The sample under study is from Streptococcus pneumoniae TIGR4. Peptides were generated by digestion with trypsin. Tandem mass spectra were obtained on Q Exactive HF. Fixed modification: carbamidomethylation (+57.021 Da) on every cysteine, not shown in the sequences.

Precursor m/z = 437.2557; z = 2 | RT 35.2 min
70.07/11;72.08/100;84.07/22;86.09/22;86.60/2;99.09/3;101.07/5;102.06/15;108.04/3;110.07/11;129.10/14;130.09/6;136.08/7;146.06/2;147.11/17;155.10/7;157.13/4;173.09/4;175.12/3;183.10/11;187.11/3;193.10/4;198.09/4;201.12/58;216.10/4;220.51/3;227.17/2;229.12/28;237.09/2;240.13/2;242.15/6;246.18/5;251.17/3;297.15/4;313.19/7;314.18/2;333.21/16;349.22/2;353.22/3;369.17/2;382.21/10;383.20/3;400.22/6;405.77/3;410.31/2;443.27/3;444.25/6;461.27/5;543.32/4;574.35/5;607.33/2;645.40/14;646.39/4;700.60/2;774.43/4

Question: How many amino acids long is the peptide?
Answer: Residues: 8.

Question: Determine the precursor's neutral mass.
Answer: 872.497 Da, calculated as (m/z − 1.00728) × 2.

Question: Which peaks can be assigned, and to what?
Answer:
72.08	imm(V)
101.07	imm(Q)
102.06	imm(E)
129.10	y1-H2O
130.09	y1-NH3
187.11	internal-SV
198.09	internal-QS-H2O
201.12	a2
216.10	internal-QS
229.12	b2
242.15	internal-LQ
246.18	y2
313.19	internal-ALQ
333.21	y3
400.22	internal-ALQS
443.27	y4-H2O
444.25	y4-NH3
461.27	y4
574.35	y5
645.40	y6
774.43	y7

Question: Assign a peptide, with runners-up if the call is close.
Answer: VEALQSVK, probability 0.99

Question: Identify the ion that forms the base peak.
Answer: That's imm(V) at m/z 72.08, in other words the immonium ion of valine.